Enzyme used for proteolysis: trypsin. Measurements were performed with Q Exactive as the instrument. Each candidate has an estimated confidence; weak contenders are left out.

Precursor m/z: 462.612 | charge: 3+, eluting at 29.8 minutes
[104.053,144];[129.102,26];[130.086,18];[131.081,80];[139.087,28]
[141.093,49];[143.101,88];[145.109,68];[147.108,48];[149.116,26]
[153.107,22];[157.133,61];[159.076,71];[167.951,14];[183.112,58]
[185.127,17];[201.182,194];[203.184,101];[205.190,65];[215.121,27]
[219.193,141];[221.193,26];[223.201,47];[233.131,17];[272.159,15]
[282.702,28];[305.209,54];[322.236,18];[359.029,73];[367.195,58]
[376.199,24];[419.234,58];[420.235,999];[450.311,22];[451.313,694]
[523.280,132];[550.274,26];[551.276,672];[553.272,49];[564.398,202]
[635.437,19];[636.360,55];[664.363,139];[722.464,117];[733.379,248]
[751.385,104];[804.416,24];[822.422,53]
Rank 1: (+304.21)-DMISALK(+304.21) [confident]
Mods: an iTRAQ 8-plex tag on the N-terminus and an iTRAQ 8-plex tag on K7 | Formula: C47[13C]14H108N14[15N]2O17S | Bonds covered: 6 of 6 | From protein: Annexin (A0A9E8JZ64) | Precursor neutral mass: 1384.814 Da | Stretches of unproven order: none
Peak annotations: 451.313 (y1), 564.398 (y2), 282.702 (y2^2), 635.437 (y3), 722.464 (y4), 420.235 (b1), 551.276 (b2), 664.363 (b3), 751.385 (b4), 822.422 (b5), 733.379 (b4-H2O), 804.416 (b5-H2O), 523.280 (a2), 636.360 (a3), 131.081 (int SA-CO), 157.133 (int AL-CO), 159.076 (int SA), 185.127 (int AL), 272.159 (int ISA), 104.053 (imm. M), 305.209 (intact tag)